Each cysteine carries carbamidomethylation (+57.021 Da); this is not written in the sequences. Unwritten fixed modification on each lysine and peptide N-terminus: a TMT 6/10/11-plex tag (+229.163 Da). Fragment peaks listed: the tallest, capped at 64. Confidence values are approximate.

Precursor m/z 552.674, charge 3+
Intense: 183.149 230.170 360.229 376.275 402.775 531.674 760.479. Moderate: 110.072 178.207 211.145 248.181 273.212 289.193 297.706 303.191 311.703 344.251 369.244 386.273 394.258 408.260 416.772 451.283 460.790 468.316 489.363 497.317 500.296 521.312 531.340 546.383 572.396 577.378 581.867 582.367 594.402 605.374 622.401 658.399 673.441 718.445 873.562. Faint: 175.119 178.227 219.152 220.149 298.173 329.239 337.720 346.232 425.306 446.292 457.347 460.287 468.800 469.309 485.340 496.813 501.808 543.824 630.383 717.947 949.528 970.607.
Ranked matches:
  RVHPISTM[+15.9949]IK (confidence 0.99)
Intensity explained: 51%
Bonds covered: 8 of 9
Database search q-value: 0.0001
Protein match: L-lactate dehydrogenase A chain (Ldha, P06151)
Position in protein: 269-278
Species: Mus musculus
Measured neutral mass: 1655.000 Da
Labelled peaks: imm(H) 110.072, whole tag 230.170, int PIS 298.173, b3-NH3++ 303.191, b3++ 311.703, b4++ 360.229, y1 376.275, b1 386.273, b5-NH3++ 408.260, b5++ 416.772, b6-H2O++ 451.283, a2 457.347, b6++ 460.287, b2-NH3 468.316, b2 485.340, y2 489.363, b7-H2O++ 501.808, precursor-CH4SO+++ 531.340, y3-CH4SO 572.396, a3 594.402, b3-NH3 605.374, b3 622.401, y4-CH4SO 673.441, y5-CH4SO 760.479, y6-CH4SO 873.562, y7-CH4SO 970.607

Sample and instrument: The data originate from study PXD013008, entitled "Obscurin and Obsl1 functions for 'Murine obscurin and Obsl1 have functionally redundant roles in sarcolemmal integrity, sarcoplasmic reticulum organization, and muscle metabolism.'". Derived from Mus musculus. Sample details: run type: fraction series; material: soleus muscle. The digestion used trypsin. MS/MS on LTQ Orbitrap Elite, fragmentation by HCD.